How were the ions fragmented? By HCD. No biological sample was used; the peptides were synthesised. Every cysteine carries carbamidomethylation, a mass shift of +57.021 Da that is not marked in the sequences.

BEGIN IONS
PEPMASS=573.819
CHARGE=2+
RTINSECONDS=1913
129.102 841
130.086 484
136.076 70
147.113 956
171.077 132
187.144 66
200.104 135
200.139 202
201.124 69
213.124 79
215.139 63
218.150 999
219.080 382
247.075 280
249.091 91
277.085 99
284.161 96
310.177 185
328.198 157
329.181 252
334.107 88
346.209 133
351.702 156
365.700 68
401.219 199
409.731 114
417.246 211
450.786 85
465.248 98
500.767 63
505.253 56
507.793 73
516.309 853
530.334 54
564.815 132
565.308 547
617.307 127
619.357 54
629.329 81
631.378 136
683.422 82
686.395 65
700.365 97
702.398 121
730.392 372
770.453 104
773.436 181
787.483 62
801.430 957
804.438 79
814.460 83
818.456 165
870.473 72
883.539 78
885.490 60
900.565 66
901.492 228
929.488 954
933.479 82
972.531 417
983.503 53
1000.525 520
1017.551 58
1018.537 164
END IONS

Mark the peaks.
y1 at 147.113; y2 at 218.150; y3 at 346.209; y4 at 417.246; y5 at 530.334; y6 at 631.378; y7 at 787.483; y8 at 900.565; y8²⁺ at 450.786; y9²⁺ at 516.309; b2 at 247.075; b5 at 617.307; b6 at 730.392; b6²⁺ at 365.700; b7 at 801.430; b7²⁺ at 401.219; b8 at 929.488; b8²⁺ at 465.248; b9 at 1000.525; b9²⁺ at 500.767; y1-H2O at 129.102; y1-NH3 at 130.086; y2-H2O at 200.139; y2-NH3 at 201.124; y3-H2O at 328.198; y3-NH3 at 329.181; y7-NH3 at 770.453; y8-NH3 at 883.539; y9-NH3²⁺ at 507.793; b9-NH3 at 983.503; a2 at 219.080; a6 at 702.398; a7 at 773.436; a8 at 901.492; a9 at 972.531; precursor-H2O²⁺ at 564.815; precursor-NH3²⁺ at 565.308; int. TL-CO at 187.144; int. AQ at 200.104; int. TL at 215.139

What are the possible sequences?
DMLRTLAQAK (99%)

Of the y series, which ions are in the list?
y1, y2, y3, y4, y5, y6, y7, y8 and y9.